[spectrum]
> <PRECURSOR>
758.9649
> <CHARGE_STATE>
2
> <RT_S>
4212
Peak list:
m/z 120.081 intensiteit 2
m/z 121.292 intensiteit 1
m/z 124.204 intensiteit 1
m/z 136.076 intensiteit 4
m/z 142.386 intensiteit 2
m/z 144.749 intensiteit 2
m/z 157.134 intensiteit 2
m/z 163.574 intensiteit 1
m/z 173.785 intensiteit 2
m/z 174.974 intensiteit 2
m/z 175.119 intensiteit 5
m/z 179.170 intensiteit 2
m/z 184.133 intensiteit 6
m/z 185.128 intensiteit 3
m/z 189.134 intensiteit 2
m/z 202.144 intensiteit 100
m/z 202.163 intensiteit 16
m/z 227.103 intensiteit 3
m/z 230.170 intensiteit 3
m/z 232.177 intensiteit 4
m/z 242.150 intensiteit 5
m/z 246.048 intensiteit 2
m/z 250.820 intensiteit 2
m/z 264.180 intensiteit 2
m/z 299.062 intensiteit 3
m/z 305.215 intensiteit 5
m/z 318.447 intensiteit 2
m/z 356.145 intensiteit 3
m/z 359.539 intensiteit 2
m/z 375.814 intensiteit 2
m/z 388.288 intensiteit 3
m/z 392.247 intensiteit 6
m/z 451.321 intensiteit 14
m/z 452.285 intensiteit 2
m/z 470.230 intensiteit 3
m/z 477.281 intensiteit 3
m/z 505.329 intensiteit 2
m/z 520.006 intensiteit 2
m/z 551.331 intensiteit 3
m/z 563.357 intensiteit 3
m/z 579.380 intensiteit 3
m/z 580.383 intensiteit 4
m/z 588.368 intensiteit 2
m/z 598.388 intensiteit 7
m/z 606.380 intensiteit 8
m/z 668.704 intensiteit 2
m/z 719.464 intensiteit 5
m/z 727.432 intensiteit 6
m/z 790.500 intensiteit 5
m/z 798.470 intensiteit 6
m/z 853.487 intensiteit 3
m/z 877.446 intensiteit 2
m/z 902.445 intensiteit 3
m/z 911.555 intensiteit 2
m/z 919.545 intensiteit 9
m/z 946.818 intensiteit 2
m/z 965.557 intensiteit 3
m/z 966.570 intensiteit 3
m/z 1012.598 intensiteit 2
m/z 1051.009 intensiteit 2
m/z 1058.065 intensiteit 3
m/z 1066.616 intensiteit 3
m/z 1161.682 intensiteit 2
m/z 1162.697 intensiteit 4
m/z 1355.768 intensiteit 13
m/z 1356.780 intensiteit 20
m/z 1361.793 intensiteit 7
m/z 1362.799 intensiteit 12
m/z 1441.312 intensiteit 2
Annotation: 451.321 is y1 +K(+304.21), 598.388 is y2 +F, 727.432 is y3 +E, 798.470 is y4 +A, 911.555 is y5 +I, 1012.598 is y6 +T, 392.247 is b1 +(+304.21)-S, 505.329 is b2 +L, 606.380 is b3 +T, 719.464 is b4 +I, 790.500 is b5 +A, 919.545 is b6 +E, 1066.616 is b7 +F, 580.383 is y2-H2O, 588.368 is b3-H2O, 120.081 is imm(F), 305.215 is tag ion
Top candidate: (+304.21)-SLTIAEFK(+304.21) (confident)
Chemical formula: C58[13C]14H119N11[15N]4O19
Calculated mass: 1515.9158 Da
Mass error: -0.3 ppm
Share of listed intensity explained: 24%
Protein: Tubulin-folding cofactor B (Tbcb, Q9D1E6)
Residues: 31-38
Protein's organism: Mus musculus
Order not fixed by the main ion series: none

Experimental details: Sample from Mus musculus. Conditions of this sample: strain: 3T3-L1; material: preadipocytes; method: TMTpro labelling, no fractionation. The digestion used trypsin. MS/MS fragmentation: HCD.